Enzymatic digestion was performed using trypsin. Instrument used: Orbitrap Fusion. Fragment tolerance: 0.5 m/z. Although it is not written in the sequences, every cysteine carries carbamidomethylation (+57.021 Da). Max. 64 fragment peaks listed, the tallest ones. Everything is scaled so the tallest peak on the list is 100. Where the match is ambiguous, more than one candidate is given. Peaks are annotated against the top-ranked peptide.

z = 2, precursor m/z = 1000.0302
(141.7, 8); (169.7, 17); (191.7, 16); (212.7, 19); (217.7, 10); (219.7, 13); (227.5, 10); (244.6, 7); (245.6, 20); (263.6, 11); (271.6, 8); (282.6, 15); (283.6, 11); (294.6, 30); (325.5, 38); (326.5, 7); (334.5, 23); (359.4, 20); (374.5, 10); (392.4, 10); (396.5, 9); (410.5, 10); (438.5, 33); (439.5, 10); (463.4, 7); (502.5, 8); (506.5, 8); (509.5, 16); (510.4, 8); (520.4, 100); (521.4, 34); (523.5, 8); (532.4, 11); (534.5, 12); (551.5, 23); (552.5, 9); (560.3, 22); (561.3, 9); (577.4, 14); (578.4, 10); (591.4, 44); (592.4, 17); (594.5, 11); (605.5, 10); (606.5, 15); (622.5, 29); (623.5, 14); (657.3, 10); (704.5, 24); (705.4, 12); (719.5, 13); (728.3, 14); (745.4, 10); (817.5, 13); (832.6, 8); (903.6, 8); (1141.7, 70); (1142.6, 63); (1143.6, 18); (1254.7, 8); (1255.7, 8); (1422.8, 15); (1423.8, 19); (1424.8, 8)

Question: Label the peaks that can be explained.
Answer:
463.4  b4
520.4  y4
521.4  y4 M+1
560.3  b5-NH3
561.3  b5-NH3 M+1
577.4  b5
591.4  y5
592.4  y5 M+1
657.3  b6-NH3
704.5  y6
705.4  y6 M+1
728.3  b7-NH3
745.4  b7
817.5  y7
1141.7  y10
1142.6  y10 M+1
1254.7  y11
1422.8  y13

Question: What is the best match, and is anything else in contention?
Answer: AFDENPALPNLLLAPEFK 99%

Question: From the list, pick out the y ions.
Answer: y4, y5, y6, y7, y10, y11 and y13.

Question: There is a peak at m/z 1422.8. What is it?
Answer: m/z 1422.8 = y13; the last 13 residues (PALPNLLLAPEFK), charge 1+.

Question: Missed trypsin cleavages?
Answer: No missed sites.